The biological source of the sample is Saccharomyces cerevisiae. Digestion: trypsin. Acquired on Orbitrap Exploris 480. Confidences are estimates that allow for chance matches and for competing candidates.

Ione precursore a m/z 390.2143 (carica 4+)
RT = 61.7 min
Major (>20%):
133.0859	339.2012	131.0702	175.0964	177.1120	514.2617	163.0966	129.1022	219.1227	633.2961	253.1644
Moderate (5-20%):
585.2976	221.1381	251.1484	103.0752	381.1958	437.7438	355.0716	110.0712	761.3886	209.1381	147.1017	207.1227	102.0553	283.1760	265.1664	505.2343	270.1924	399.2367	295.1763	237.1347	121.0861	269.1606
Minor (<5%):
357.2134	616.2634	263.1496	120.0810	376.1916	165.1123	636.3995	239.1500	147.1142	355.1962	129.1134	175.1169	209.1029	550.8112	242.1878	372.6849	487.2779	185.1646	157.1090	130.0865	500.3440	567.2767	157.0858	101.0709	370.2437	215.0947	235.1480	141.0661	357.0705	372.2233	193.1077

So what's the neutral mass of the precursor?
Result 1556.828 Da; calc: (m/z − 1.00728) × 4.

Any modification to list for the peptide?
No modifications to list.

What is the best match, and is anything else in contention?
RLEDAVLKQESNR - 99%

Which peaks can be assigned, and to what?
175.1169 y1 | 376.1916 y3 | 505.2343 y4 | 633.2961 y5 | 761.3886 y6 | 381.1958 y6²⁺ | 437.7438 y7²⁺ | 487.2779 y8²⁺ | 270.1924 b2 | 399.2367 b3 | 514.2617 b4 | 585.2976 b5 | 157.1090 y1-H2O | 616.2634 y5-NH3 | 372.6849 y6-NH3²⁺ | 253.1644 b2-NH3 | 129.1134 a1 | 101.0709 immonium Q | 102.0553 immonium E